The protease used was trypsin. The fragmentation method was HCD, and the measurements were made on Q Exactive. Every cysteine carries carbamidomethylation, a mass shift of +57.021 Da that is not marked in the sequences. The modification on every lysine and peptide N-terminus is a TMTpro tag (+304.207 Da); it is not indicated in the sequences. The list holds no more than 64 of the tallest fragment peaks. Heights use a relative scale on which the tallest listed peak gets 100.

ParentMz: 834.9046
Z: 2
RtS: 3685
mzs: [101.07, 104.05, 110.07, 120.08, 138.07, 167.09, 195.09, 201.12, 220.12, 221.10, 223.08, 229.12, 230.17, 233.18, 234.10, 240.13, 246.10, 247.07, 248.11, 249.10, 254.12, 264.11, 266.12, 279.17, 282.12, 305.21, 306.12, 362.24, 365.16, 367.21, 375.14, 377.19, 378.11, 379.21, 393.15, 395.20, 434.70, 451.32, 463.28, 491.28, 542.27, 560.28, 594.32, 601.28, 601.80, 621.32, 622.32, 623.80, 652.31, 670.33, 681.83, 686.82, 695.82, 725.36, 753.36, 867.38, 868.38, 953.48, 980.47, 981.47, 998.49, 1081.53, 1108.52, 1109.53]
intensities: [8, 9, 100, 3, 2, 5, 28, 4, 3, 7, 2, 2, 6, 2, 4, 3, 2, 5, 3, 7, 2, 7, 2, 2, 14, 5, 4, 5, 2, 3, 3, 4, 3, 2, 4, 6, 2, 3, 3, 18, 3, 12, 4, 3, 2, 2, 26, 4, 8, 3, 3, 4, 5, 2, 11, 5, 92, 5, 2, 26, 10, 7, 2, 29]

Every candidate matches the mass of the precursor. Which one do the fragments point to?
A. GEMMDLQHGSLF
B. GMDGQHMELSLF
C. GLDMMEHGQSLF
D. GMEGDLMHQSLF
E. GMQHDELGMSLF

A
Series b and y, matched ions: 12 for A, 4 for B, 5 for C, 5 for D and 4 for E.

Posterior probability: 0.99
Assigned peaks: 110.07 = imm H, 868.38 = b5, 1109.53 = b7, 195.09 = HG internal, 981.47 = b6, 622.32 = b3, 491.28 = b2, 282.12 = HGS internal, 560.28 = y5, 753.36 = b4, 104.05 = imm M, 101.07 = imm Q, 652.31 = b9^2, 264.11 = HGS-H2O internal, 1081.53 = a7, 395.20 = HGSL internal, 167.09 = HG-CO internal, 247.07 = MD internal, 695.82 = b10^2, 305.21 = whole tag, 953.48 = a6, 362.24 = b1, 623.80 = b8^2, 686.82 = b10-H2O^2, 594.32 = a3, 201.12 = SL internal, 542.27 = y5-H2O, 463.28 = a2, 378.11 = MMD internal, 120.08 = imm F, 670.33 = y6-H2O, 266.12 = QH internal, 725.36 = a4, 379.21 = LQH internal, 279.17 = y2, 229.12 = DL internal